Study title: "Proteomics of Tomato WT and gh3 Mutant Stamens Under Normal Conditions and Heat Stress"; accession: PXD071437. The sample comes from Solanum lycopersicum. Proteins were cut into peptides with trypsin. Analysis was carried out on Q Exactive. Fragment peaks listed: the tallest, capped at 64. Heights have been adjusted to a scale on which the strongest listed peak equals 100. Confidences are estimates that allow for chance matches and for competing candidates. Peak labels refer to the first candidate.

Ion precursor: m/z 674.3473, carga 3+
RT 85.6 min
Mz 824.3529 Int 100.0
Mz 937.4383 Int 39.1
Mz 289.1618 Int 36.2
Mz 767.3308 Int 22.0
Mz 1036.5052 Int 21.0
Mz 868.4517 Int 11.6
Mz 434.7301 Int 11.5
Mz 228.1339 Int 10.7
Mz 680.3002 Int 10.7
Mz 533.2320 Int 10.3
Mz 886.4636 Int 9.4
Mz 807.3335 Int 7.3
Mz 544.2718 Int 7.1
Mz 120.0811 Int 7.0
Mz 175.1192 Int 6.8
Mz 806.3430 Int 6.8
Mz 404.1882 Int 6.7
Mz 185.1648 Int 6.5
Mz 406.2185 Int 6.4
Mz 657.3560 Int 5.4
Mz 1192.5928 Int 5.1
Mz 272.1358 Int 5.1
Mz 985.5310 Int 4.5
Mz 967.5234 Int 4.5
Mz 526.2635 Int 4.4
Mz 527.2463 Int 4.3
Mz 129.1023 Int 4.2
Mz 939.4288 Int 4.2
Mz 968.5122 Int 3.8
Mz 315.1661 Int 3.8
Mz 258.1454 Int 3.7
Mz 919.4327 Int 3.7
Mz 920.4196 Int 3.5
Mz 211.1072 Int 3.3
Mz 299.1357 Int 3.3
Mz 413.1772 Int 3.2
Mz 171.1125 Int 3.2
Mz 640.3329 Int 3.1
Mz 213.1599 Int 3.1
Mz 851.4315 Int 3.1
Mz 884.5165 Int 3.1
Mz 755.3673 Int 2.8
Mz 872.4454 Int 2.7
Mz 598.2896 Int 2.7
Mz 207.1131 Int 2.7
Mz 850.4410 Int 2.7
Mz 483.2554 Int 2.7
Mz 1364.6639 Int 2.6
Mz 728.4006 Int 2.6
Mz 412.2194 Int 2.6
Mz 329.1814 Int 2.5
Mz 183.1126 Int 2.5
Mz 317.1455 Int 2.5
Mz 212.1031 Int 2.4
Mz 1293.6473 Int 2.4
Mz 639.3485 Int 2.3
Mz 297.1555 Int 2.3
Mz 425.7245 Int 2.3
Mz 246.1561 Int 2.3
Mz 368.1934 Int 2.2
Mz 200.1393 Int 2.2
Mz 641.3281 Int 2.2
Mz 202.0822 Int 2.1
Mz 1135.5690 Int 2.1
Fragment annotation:
Imm-F	120.08
int. LG	171.11
y1	175.12
int. VL-CO	185.16
a2	200.14
int. NS	202.08
b2-NH3	211.11
int. VL	213.16
b2	228.13
int. TGV	258.15
y2-NH3	272.14
y2	289.16
b3-H2O	297.16
b3	315.17
int. SASA	317.15
int. ATGV	329.18
b4-H2O	368.19
y3	404.19
b6-H2O	526.26
b6-NH3	527.25
y4	533.23
b6	544.27
b7-H2O	639.35
b7-NH3	640.33
b7	657.36
y5	680.30
b8	728.40
y6	767.33
y7-H2O	806.34
y7-NH3	807.33
y7	824.35
b10-H2O	868.45
b10	886.46
y8-H2O	919.43
y8	937.44
b11-H2O	967.52
b11-NH3	968.51
b11	985.53
y9	1036.51
y10	1135.57
y11	1192.59
y12	1293.65
Top candidate: INSASAIATGVVLGSFEDNR (confident)
Chemical formula: C86H141N25O31 | Neutral mass: 2020.020 Da